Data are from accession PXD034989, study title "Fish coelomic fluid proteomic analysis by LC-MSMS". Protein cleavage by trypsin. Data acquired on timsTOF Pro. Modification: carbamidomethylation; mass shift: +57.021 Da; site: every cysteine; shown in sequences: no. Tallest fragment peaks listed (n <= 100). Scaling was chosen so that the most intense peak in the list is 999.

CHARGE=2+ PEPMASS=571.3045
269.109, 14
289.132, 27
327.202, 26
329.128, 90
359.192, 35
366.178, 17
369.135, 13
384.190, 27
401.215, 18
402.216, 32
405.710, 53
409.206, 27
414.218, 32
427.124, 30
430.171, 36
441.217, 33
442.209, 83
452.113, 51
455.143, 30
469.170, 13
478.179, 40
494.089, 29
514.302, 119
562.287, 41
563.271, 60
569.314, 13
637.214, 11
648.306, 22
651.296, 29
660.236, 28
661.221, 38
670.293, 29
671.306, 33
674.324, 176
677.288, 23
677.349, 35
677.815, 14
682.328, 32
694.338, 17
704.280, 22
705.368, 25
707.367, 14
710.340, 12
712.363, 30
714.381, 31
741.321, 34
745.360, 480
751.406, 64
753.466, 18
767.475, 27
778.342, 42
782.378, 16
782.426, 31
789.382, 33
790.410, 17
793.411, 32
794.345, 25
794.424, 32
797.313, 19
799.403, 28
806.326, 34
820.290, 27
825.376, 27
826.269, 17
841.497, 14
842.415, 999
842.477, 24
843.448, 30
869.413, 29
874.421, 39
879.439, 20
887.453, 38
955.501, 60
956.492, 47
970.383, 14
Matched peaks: y3 = 401.22, y4 = 514.30, y5 = 674.32, y6 = 745.36, y7 = 842.42, y8 = 955.50, y3-NH3 = 384.19, y7-NH3 = 825.38, internal PAC = 329.13, internal LPAC = 442.21
Potential peptides: {"SVLPACLPER": 0.99}
Modified residues: only the fixed ones; Formula: C49H84N14O15S; Monoisotopic mass: 1140.5961 Da; Mass error: -1.5 ppm; Intensity explained: 53%; Cleavages seen: 6 of 9; Neutral mass: 1140.594 Da; Residues the ladder does not order: S1-V2, P8-R10